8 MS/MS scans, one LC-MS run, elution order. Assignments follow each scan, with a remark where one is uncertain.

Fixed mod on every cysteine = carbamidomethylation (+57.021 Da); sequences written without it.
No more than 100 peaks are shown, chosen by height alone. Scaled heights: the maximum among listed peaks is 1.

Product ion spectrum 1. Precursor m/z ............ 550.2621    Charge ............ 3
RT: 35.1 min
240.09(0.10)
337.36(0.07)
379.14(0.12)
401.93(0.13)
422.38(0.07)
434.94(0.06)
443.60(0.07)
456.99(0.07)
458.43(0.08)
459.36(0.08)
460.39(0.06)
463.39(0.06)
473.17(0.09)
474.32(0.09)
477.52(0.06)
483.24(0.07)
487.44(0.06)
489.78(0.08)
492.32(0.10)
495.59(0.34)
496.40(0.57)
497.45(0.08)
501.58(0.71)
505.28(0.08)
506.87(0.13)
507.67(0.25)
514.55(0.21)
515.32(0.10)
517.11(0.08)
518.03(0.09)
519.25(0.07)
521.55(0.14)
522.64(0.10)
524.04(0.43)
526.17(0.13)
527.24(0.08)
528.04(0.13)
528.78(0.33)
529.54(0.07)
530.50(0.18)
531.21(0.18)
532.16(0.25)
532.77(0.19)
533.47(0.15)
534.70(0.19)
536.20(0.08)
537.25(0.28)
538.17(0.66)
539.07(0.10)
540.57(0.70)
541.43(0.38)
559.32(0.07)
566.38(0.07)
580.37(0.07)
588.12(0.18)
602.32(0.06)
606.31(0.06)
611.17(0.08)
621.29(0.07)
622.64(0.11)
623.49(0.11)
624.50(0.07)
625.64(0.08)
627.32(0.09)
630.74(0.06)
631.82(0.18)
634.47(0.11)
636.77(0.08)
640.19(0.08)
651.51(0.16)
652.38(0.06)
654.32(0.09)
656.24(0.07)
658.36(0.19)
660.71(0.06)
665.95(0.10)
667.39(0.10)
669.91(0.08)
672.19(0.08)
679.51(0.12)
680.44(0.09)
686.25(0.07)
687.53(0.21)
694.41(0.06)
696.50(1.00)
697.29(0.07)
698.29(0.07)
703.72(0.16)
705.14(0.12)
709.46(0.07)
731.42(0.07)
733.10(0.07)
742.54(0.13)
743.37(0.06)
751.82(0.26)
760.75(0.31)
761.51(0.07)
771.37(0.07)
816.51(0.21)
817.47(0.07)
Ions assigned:
  696.50 y(13) 2+
  760.75 y(14) 2+
  816.51 b(8)
  538.17 b(10) 2+
  528.78 b(10)-H2O 2+
  531.21 b(5) or y(9) 2+
  751.82 b(14) 2+ or y(14)-H2O 2+
  817.47 b(8) M+1
Top hit: KESEGGVEEENKGEK
Est. probability: 85%
Monoisotopic mass: 1647.7588 Da; Cleavages seen: 4 of 14; Order not shown by the fragments: S3-E8, N11-K15

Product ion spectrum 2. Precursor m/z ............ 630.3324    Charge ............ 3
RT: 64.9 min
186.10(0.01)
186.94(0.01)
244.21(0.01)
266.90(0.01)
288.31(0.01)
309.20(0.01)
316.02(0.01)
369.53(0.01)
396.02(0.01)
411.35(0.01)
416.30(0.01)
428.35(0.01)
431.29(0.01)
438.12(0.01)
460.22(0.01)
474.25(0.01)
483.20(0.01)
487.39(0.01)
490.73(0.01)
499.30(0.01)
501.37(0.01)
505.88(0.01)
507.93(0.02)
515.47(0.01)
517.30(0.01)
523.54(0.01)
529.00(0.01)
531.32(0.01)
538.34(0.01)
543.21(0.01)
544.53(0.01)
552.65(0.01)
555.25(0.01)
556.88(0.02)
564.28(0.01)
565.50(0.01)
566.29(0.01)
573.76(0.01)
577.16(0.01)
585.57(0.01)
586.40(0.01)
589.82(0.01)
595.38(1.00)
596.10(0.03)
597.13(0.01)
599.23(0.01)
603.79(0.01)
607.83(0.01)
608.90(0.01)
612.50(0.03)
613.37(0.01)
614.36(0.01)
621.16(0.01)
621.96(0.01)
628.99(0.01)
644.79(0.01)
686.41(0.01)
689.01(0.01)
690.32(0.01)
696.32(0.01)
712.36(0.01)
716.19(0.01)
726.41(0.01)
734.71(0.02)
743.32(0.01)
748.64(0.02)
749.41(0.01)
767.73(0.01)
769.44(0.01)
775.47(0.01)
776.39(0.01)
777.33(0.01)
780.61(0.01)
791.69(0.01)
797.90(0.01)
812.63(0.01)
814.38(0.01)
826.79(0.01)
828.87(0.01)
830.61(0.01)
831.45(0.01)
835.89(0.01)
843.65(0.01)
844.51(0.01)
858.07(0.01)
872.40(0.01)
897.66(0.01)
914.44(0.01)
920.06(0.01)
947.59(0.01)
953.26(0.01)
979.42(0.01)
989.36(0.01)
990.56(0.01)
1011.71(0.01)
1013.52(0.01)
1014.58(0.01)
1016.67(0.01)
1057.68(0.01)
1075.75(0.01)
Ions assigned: nothing assigned
Top hit: unknown

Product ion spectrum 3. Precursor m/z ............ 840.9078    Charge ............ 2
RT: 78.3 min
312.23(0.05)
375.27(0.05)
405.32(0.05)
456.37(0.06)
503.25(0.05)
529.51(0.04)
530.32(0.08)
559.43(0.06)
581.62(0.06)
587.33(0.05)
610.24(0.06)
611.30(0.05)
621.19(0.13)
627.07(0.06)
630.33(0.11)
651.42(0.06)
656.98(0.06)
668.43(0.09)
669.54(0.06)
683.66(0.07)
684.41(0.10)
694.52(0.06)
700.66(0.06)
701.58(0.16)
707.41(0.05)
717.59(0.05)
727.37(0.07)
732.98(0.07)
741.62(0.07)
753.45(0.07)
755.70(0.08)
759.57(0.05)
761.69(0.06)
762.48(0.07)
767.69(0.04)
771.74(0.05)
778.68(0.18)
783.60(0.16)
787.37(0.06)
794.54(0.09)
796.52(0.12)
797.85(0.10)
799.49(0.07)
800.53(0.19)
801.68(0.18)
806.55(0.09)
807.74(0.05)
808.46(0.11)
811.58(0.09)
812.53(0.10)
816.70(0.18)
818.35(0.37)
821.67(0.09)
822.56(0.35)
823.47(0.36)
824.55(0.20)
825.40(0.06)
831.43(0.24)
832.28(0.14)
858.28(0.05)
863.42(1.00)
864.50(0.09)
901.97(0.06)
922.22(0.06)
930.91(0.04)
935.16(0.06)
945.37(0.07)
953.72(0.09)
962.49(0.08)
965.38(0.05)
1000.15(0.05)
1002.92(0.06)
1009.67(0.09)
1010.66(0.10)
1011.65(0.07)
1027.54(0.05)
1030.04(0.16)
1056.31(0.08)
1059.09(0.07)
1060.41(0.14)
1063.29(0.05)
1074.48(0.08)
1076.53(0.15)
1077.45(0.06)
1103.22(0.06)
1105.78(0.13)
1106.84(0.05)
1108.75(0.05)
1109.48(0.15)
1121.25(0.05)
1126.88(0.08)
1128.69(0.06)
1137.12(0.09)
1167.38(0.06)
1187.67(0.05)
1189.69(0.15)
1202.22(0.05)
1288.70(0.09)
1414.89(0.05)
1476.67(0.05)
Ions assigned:
  651.42 y(6)
  863.42 y(8)
  962.49 y(9)
  1076.53 y(10)
  1189.69 y(11)
  1288.70 y(12)
  818.35 b(8)
  945.37 y(9)-NH3
  375.27 b(4)-H2O
  587.33 b(6)-H2O
  701.58 b(7)-H2O
  800.53 b(8)-H2O
  864.50 y(8) M+1
  1077.45 y(10) M+1
Top hit: FSGTVLNVPDTSDNSK
Est. probability: 90%
Monoisotopic mass: 1679.8002 Da; Cleavages seen: 6 of 15; Order not shown by the fragments: F1-T4, P9-D10, T11-K16

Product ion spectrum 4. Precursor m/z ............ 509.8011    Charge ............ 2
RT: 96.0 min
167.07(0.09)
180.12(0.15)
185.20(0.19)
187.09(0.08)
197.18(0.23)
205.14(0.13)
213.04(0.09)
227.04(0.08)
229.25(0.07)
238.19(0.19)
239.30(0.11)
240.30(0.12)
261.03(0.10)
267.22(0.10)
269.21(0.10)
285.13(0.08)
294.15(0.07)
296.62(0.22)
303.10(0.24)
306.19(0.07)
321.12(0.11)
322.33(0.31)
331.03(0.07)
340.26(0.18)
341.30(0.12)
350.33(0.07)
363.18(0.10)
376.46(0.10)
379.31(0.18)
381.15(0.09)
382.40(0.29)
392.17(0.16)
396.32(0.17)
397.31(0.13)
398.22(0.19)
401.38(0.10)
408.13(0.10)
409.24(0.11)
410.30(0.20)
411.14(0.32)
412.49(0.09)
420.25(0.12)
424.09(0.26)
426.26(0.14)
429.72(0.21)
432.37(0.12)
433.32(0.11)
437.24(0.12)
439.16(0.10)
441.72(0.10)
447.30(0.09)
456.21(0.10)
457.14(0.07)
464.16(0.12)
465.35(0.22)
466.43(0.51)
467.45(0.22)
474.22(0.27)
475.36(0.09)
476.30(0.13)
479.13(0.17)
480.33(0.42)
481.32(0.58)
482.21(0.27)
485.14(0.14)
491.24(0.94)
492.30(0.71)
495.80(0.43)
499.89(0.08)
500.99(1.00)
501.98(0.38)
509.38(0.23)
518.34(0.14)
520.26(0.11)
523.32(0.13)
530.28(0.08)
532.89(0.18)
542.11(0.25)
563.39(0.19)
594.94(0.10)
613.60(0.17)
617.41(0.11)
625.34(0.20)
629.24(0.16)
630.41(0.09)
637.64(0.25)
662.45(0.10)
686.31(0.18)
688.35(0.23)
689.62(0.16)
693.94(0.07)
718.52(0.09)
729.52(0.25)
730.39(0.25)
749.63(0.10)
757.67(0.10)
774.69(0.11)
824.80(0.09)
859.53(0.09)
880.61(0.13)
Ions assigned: nothing assigned
Top hit: no reliable match

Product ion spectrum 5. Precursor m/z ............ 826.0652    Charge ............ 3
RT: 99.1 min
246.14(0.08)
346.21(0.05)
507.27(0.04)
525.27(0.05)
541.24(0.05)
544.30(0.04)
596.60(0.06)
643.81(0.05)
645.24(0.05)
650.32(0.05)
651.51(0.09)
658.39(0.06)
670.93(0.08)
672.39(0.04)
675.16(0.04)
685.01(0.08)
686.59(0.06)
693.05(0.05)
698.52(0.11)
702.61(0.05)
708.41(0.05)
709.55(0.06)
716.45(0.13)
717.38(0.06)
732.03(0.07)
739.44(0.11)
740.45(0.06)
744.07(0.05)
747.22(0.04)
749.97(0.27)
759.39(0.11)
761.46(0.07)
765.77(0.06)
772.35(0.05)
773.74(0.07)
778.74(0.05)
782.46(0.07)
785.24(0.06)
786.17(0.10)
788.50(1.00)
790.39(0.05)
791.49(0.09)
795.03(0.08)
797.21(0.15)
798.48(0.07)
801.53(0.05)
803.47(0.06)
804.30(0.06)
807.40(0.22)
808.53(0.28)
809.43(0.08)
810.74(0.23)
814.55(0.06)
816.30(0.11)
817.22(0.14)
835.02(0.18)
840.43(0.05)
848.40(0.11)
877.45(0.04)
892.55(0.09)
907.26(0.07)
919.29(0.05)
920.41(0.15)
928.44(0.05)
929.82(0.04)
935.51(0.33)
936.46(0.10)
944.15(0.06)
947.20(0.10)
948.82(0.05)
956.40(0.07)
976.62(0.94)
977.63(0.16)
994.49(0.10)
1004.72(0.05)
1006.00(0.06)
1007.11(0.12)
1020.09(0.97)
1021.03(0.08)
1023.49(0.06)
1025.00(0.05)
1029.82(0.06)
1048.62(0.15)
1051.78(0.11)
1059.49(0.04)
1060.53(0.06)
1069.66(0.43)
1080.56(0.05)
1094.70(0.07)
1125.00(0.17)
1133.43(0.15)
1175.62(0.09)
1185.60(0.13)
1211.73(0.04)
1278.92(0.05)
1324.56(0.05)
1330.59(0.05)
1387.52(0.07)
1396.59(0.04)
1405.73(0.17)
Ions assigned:
  346.21 y(4)
  817.22 y(8)
  1133.43 y(10)
  698.52 y(12) 2+
  791.49 y(14) 2+
  835.02 y(15) 2+
  892.55 y(16) 2+
  976.62 y(18) 2+
  651.51 y(18) 3+
  1020.09 y(19) 2+
  1069.66 y(20) 2+
  788.50 y(22) 3+
  525.27 b(5)
  808.53 b(8)
  541.24 b(11) 2+
  672.39 b(13) 2+
  956.40 y(9)-NH3
  507.27 b(5)-H2O
  790.39 b(8)-H2O
  877.45 b(9)-H2O
  935.51 b(17)-H2O 2+ or b(10)-NH3
  809.43 b(8) M+1
Top hit: LPQVSPADSGEYVCRVENEAGAK
Est. probability: 99%
Monoisotopic mass: 2475.1700 Da; Cleavages seen: 11 of 22; Order not shown by the fragments: P2-Q3, P6-A7, G10-E11, Y12-V13, C14-R15, V16-E19, A20-K23

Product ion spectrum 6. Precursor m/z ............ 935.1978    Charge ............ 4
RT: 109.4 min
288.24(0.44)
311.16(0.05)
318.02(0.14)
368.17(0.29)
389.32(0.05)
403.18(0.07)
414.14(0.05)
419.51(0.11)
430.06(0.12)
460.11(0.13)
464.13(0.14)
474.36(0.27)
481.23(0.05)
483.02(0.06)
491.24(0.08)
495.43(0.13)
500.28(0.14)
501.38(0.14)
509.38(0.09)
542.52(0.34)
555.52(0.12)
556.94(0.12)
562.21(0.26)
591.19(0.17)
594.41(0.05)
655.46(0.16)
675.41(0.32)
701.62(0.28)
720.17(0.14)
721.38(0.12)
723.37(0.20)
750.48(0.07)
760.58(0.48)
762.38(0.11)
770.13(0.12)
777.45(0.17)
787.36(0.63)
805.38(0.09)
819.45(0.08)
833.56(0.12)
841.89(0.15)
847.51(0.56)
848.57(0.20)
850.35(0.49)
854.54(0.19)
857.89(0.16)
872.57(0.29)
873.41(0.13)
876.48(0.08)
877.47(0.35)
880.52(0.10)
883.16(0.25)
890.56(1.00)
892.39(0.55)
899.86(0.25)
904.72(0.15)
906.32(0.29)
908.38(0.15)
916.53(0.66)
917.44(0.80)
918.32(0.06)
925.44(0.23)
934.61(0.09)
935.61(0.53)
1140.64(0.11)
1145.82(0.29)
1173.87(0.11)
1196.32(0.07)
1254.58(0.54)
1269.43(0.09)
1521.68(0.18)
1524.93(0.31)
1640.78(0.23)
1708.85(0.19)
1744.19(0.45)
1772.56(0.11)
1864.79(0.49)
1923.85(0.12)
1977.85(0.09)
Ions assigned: nothing assigned
Top hit: unidentified

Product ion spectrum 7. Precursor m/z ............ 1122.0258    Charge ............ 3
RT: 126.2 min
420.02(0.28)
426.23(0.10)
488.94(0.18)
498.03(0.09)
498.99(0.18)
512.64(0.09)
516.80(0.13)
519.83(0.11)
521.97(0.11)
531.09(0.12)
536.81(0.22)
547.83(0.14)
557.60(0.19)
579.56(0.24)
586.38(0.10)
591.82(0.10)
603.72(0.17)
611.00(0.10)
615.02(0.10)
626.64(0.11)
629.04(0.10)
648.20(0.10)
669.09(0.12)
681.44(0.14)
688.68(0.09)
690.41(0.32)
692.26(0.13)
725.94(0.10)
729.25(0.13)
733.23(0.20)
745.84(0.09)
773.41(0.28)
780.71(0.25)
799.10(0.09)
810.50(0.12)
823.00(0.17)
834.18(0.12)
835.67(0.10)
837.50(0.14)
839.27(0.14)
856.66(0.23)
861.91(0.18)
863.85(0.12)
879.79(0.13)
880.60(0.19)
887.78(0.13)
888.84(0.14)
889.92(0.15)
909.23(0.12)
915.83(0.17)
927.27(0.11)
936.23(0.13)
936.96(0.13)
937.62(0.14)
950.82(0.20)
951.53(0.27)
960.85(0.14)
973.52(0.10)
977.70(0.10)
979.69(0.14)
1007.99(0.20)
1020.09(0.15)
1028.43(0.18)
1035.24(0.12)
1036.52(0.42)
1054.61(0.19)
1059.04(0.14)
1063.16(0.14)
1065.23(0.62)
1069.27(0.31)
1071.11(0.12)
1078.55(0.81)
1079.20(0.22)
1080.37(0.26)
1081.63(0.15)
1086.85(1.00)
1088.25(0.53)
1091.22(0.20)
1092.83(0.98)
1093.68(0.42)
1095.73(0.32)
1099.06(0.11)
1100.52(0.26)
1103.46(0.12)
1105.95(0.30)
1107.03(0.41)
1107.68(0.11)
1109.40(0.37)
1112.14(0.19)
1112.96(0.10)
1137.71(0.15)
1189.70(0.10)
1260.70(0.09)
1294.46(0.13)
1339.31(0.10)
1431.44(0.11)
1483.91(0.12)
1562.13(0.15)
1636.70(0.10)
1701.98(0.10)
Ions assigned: nothing assigned
Top hit: unassigned

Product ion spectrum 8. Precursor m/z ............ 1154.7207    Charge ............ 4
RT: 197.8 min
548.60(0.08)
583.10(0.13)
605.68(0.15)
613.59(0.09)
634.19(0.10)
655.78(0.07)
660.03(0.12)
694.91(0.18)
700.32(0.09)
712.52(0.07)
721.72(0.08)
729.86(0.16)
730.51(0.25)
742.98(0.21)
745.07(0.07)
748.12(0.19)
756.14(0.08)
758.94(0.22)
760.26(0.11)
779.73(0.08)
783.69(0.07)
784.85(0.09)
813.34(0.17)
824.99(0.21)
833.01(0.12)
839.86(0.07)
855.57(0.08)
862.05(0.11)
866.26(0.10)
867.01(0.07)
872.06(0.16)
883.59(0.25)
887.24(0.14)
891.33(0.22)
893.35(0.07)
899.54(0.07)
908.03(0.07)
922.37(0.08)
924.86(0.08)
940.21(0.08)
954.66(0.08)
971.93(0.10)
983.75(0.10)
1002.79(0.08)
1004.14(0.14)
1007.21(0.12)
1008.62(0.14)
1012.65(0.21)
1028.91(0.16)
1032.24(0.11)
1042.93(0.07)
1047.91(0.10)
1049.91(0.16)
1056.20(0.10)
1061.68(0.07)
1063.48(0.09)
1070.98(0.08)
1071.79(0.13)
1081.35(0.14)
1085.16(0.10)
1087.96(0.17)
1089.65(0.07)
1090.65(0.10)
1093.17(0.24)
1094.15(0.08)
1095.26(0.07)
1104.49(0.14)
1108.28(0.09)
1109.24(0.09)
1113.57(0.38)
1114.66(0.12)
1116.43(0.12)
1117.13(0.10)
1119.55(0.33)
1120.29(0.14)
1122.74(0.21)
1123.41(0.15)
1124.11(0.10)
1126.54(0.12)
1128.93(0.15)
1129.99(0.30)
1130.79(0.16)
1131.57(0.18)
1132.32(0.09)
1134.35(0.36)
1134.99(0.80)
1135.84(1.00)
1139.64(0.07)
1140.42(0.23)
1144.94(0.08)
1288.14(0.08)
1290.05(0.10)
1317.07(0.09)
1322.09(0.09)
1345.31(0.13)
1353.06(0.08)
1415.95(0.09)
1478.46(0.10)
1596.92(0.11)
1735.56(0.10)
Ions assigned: nothing assigned
Top hit: no reliable match

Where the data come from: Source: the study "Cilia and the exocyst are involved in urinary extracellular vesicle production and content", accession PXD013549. The sample comes from Canis lupus familiaris. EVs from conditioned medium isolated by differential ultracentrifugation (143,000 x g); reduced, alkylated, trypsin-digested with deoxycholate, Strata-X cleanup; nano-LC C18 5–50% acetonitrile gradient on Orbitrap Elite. Conditions of this sample: strain: MDCK; material: extracellular vesicles from conditioned medium; medium: MEM with 5% exosome-depleted FBS; extract: ultracentrifugation pellet, tryptic digest. Digestion protease: trypsin. MS instrument: LTQ Orbitrap Elite. Fragment m/z values are accurate only to about 0.5.